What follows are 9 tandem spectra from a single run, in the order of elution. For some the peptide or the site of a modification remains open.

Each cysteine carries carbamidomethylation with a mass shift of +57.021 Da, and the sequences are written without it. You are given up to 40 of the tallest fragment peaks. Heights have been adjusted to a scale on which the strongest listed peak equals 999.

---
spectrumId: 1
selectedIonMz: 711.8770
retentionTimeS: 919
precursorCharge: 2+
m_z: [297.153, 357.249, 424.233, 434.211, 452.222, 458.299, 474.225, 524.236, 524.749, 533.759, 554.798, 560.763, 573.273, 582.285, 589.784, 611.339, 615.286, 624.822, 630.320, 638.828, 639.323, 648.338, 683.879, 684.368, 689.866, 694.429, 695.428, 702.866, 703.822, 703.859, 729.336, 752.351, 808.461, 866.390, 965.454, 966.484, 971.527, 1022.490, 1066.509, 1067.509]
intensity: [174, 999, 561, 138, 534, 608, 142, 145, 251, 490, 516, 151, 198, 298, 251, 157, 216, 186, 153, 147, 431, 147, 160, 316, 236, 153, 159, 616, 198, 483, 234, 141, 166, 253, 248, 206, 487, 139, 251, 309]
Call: GGSIHYNHVTPLK (confidence 99%)
Mods: none
Chemical formula: C64H99N19O18
Explained intensity: 71%
Identified fragments:
mz,ion
297.153,b4-H2O
357.249,y3
424.233,a5
434.211,b5-H2O
452.222,b5
458.299,y4
474.225,b9-H2O²⁺
524.749,b10-H2O²⁺
533.759,b10²⁺
554.798,y9²⁺
573.273,b11-H2O²⁺
582.285,b11²⁺
611.339,y10²⁺
615.286,b6
630.320,b12-NH3²⁺
638.828,b12²⁺
694.429,y6
702.866,precursor-H2O²⁺
729.336,b7
808.461,y7
866.390,b8
965.454,b9
971.527,y8
1066.509,b10
1067.509,b10 iso1

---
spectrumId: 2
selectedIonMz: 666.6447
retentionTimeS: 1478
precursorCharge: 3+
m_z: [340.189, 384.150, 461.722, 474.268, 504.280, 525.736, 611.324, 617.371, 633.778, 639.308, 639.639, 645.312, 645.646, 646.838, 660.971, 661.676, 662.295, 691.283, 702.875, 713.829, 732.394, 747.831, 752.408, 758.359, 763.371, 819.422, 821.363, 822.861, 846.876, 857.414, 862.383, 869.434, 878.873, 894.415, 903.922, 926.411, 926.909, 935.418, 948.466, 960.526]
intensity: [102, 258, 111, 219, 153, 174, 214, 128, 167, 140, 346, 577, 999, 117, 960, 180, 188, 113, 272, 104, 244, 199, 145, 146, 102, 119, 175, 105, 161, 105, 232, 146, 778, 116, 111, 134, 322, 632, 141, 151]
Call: KLDFIDSEEYM[+15.9949]HQAQK (confidence 99%)
Mods: oxidation on M11
Chemical formula: C87H132N22O30S
Explained intensity: 72%
Identified fragments:
mz,ion
340.189,b3-NH3
474.268,y4
504.280,b4
525.736,y8²⁺
611.324,y5
617.371,b5
633.778,y10²⁺
645.312,precursor-CH4SO³⁺
645.646,precursor-CH4SO³⁺ iso1
660.971,precursor-NH3³⁺
691.283,y11²⁺
732.394,b6
747.831,y12²⁺
758.359,y6
819.422,b7
821.363,y13²⁺
846.876,y14-CH4SO²⁺
862.383,b14²⁺
878.873,y14²⁺
926.411,b15²⁺
926.909,y15-NH3²⁺
935.418,y15²⁺
948.466,b8

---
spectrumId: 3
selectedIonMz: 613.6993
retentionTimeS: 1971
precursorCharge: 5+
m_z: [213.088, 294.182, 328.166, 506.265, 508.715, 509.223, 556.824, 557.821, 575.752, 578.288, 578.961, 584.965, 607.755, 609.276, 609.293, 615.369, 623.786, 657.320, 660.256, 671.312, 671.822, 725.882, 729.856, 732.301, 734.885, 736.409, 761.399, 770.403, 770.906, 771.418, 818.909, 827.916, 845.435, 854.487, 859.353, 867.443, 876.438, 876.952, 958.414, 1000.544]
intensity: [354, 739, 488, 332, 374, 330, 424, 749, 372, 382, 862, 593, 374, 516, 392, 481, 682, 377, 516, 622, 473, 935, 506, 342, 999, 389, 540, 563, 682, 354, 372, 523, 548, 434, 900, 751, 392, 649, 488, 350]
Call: WAVSGDRQDAAGVPDAPSHFQHTAGLVFK (confidence 60%)
Identified fragments:
mz,ion
294.182,y2
657.320,b13²⁺
725.882,y13-H2O²⁺
734.885,y13²⁺
761.399,y14-H2O²⁺
770.403,y14²⁺
770.906,y14²⁺ iso1
818.909,y15-H2O²⁺
827.916,y15²⁺
854.487,y8-H2O
867.443,y16-H2O²⁺
876.438,y16²⁺
1000.544,y9

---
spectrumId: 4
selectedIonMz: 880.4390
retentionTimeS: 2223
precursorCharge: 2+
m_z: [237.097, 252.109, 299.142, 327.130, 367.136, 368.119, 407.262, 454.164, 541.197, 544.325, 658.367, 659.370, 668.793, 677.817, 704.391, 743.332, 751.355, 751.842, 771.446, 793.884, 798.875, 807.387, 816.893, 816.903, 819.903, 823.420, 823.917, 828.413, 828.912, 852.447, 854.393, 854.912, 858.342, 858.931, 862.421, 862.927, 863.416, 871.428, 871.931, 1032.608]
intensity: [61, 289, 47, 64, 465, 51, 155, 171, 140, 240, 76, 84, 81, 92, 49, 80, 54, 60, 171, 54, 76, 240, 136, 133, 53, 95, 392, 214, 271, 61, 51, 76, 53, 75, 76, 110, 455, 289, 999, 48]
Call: NHDSSTSFLLNHFLK (confidence 99%)
Mods: none
Chemical formula: C79H118N22O24
Explained intensity: 55%
Identified fragments:
mz,ion
252.109,b2
367.136,b3
407.262,y3
454.164,b4
541.197,b5
544.325,y4
658.367,y5
668.793,b12-NH3²⁺
771.446,y6
798.875,b14-NH3²⁺
807.387,b14²⁺
823.420,y14²⁺
858.342,b8-H2O
871.428,precursor-H2O²⁺
871.931,precursor-NH3²⁺

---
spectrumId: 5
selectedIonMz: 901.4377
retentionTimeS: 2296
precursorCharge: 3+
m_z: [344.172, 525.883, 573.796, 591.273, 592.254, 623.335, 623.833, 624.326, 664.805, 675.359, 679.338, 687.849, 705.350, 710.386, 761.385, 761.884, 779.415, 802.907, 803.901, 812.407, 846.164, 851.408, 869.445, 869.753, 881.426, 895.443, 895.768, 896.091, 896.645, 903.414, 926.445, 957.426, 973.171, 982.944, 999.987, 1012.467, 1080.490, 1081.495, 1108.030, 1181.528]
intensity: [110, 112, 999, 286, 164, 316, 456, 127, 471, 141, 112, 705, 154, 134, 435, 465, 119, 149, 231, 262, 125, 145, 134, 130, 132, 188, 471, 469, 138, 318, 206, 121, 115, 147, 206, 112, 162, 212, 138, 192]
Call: VPVVGGHSEAVNVEFTNDFDVSEVR (confidence 90%)
Mods: none
Chemical formula: C118H180N32O41
Explained intensity: 63%
Identified fragments:
mz,ion
344.172,y6-NH3²⁺
573.796,b12²⁺
591.273,y10²⁺
623.335,b13²⁺
623.833,b13²⁺ iso1
664.805,y11²⁺
679.338,b14-NH3²⁺
687.849,b14²⁺
761.385,b15²⁺
761.884,b15²⁺ iso1
802.907,b16-H2O²⁺
895.443,precursor-H2O³⁺
895.768,precursor-NH3³⁺
926.445,b18²⁺
999.987,b19²⁺
1080.490,y9
1081.495,y9 iso1
1181.528,y10

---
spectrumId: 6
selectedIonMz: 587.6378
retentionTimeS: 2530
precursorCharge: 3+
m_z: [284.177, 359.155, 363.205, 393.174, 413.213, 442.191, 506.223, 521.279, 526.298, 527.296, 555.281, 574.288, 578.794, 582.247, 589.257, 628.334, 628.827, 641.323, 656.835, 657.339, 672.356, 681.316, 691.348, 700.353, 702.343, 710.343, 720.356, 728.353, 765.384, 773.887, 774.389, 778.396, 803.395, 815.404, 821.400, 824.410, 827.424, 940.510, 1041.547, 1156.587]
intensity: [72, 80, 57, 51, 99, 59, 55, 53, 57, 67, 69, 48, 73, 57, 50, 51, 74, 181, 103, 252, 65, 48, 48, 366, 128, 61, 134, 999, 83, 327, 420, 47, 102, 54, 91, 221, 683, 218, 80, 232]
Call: LTFSGVDTLVSDLEHK (confidence 99%)
Mods: none
Chemical formula: C78H125N19O27
Explained intensity: 83%
Identified fragments:
mz,ion
359.155,internal SGVD
393.174,internal TFSG
413.213,y3
521.279,y9²⁺
526.298,y4
578.794,y10²⁺
628.334,y11²⁺
641.323,y5
656.835,y12²⁺
691.348,y13-H2O²⁺
700.353,y13²⁺
702.343,b7-H2O
710.343,y6-H2O
720.356,b7
728.353,y6
765.384,y14-NH3²⁺
773.887,y14²⁺
774.389,y14²⁺ iso1
803.395,b8-H2O
815.404,y15-H2O²⁺
821.400,b8
824.410,y15²⁺
827.424,y7
940.510,y8
1041.547,y9
1156.587,y10

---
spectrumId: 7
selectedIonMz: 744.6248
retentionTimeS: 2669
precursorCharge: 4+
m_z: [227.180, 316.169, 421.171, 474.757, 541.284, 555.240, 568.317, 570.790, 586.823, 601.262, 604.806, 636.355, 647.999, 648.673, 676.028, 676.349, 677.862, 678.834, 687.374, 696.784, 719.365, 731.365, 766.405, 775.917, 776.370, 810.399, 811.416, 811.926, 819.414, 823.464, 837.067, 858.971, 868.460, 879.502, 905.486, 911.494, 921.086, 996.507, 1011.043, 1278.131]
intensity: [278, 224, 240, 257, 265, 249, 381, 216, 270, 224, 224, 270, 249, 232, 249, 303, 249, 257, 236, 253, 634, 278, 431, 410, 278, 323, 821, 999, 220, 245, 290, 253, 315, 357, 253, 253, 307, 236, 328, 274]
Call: INISTYEQYEIALSAAEEALGHHIFR (confidence 90%)
Mods: none
Chemical formula: C134H203N35O42
Explained intensity: 31%
Identified fragments:
mz,ion
421.171,internal YEQ
541.284,y15³⁺
604.806,y10²⁺
676.349,y18³⁺
719.365,y13²⁺
766.405,y6
775.917,y14²⁺
811.416,y15²⁺
858.971,y16-H2O²⁺
879.502,y7

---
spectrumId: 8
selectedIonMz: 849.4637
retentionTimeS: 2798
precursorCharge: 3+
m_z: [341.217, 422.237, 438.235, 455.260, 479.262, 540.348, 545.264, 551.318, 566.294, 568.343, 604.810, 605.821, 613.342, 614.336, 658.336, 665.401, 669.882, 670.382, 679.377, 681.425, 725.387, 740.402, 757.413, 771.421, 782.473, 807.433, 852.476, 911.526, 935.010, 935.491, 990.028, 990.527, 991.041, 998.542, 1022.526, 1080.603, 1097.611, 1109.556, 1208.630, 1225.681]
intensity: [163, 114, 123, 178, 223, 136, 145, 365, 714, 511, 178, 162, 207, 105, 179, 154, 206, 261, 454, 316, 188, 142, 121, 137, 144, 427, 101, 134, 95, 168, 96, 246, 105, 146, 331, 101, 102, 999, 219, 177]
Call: GAIVNIITESVQLVSSQQLSGFQK (confidence 99%)
Mods: none
Chemical formula: C112H188N30O37
Explained intensity: 74%
Identified fragments:
mz,ion
341.217,b4
422.237,y3
438.235,b5-NH3
455.260,b5
479.262,y4
540.348,a6
551.318,b6-NH3
566.294,y5
568.343,b6
604.810,y11²⁺
679.377,y6
681.425,b7
725.387,y13²⁺
782.473,b8
807.433,y7
911.526,b9
935.491,y8
990.028,y18²⁺
998.542,b10
1022.526,y9
1080.603,b11-NH3
1097.611,b11
1109.556,y10
1208.630,y11
1225.681,b12

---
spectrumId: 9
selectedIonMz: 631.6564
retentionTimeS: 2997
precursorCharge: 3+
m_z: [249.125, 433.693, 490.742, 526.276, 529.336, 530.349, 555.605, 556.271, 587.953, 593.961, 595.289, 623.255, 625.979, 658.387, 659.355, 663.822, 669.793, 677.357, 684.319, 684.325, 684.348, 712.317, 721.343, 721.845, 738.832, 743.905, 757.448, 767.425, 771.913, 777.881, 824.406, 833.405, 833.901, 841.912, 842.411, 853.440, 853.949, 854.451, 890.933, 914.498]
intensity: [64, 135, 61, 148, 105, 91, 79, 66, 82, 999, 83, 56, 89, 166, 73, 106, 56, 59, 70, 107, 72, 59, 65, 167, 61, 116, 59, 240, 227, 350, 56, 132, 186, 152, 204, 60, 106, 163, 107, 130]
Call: LPQIDGSMHFTASTFLK (confidence 90%)
Mods: none
Chemical formula: C86H133N21O25S
Explained intensity: 55%
Identified fragments:
mz,ion
526.276,y9²⁺
593.961,y16³⁺
625.979,precursor-NH3³⁺
663.822,y12²⁺
684.325,b13-H2O²⁺
721.343,y13²⁺
767.425,y7
777.881,y14²⁺
824.406,b8-H2O
833.405,y15-NH3²⁺
833.901,y15-NH3²⁺ iso1
841.912,y15²⁺
842.411,b8
914.498,y8

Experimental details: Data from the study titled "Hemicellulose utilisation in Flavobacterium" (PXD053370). The sample is from Flavobacterium sp. F52. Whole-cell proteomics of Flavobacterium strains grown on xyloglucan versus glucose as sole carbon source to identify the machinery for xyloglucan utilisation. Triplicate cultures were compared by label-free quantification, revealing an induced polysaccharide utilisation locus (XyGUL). The sample: strain: DSM2064 (UW101); material: whole cells; medium: minimal A medium with xyloglucan. Cleavage enzyme: trypsin. The mass spectrometer was Orbitrap Fusion.